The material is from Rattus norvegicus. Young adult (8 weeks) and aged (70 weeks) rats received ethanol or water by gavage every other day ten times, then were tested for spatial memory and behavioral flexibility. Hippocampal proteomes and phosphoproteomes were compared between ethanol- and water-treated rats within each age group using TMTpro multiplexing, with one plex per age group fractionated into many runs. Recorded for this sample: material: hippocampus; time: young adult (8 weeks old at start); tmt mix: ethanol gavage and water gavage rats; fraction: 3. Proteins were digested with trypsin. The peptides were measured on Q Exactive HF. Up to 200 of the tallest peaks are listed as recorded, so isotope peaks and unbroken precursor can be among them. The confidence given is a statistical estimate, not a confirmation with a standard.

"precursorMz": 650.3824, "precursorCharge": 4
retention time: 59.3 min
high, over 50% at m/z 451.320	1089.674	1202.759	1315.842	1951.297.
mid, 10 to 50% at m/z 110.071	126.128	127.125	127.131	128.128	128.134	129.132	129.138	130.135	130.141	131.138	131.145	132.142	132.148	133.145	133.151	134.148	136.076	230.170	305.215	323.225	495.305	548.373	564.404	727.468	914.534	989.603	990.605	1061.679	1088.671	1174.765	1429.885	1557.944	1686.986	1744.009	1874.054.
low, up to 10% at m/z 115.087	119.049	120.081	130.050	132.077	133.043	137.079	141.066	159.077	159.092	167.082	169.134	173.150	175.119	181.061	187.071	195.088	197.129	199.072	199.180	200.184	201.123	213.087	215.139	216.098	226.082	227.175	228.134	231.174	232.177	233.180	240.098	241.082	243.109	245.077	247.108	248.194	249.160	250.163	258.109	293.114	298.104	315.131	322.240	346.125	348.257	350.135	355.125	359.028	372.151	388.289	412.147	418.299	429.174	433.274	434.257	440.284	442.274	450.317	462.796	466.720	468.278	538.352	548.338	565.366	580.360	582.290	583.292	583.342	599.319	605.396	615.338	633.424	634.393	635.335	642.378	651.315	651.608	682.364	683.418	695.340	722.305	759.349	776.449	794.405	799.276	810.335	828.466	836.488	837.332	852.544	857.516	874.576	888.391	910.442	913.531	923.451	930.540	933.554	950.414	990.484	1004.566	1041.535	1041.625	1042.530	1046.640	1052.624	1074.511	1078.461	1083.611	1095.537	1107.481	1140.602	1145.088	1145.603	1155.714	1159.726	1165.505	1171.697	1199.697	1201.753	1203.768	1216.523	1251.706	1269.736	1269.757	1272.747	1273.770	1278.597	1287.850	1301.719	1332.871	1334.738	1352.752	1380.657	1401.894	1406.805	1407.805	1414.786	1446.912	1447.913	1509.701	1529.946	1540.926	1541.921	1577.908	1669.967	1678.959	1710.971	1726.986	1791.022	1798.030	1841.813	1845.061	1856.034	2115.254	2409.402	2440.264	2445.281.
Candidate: [+304.2071]-HK[+304.2071]DVIINQEGEYIK[+304.2071] (confidence 0.99)
Elemental formula: C99[13C]21H195N23[15N]6O33
Matched intensity: 52%
Protein: Echinoderm microtubule-associated protein-like 4 (Eml4, A0A8I6A8G5)
Protein positions: 215-228
Measured neutral mass: 2597.500 Da
Fragment matches: [(451.320, "y1"), (564.404, "y2"), (727.468, "y3"), (913.531, "y5"), (442.274, "b1"), (874.576, "b2"), (989.603, "b3"), (495.305, "b3++"), (1088.671, "b4"), (1201.753, "b5"), (315.131, "int. QEG"), (350.135, "int. GEY"), (372.151, "int. NQE"), (429.174, "int. NQEG"), (440.284, "int. VIIN"), (110.071, "imm. H"), (136.076, "imm. Y"), (305.215, "whole tag"), (126.128, "reporter ion"), (127.125, "reporter ion"), (127.131, "reporter ion"), (128.128, "reporter ion"), (128.134, "reporter ion"), (129.132, "reporter ion"), (129.138, "reporter ion"), (130.135, "reporter ion"), (130.141, "reporter ion"), (131.138, "reporter ion"), (131.145, "reporter ion"), (132.142, "reporter ion"), (132.148, "reporter ion"), (133.145, "reporter ion"), (133.151, "reporter ion"), (134.148, "reporter ion"), (137.079, "imm. Y isotope"), (990.605, "b3 isotope")]